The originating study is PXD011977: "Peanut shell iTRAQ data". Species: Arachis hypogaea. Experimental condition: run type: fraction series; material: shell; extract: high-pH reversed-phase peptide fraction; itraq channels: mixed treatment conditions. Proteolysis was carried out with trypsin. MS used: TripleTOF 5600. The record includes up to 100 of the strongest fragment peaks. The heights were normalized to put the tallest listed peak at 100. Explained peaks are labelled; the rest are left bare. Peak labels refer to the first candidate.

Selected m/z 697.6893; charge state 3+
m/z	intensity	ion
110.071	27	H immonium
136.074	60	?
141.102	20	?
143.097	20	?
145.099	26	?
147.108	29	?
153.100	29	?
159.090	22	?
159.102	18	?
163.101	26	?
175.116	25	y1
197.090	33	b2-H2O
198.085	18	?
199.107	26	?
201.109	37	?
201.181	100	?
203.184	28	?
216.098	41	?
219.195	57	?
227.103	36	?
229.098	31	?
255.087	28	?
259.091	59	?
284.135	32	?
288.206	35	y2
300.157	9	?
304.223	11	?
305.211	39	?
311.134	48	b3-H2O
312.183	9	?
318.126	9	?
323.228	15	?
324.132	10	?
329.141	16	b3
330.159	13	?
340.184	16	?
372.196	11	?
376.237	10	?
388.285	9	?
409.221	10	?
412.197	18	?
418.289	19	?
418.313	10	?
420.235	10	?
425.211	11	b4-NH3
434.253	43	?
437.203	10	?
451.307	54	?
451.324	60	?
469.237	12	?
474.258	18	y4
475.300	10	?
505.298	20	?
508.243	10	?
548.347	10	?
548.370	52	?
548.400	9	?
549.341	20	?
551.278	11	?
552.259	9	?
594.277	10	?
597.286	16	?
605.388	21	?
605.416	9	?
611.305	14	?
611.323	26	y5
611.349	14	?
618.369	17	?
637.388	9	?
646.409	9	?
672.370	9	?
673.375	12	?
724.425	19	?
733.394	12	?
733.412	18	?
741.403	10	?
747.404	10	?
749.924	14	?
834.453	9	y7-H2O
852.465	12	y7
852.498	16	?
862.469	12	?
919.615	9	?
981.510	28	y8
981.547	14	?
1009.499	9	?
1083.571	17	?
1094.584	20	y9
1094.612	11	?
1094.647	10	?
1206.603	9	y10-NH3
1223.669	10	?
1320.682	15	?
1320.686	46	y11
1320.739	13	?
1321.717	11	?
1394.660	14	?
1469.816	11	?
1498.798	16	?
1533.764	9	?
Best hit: (+42.01)-ATNLPMTPELEQIHGEIR
Confidence: 0.99
Close rivals: none in contention
Modified residues: acetylation on the N-terminus
Theoretical neutral mass: 2090.0466 Da
Backbone bonds with an ion: 9 of 17
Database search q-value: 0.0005
Precursor neutral mass: 2090.046 Da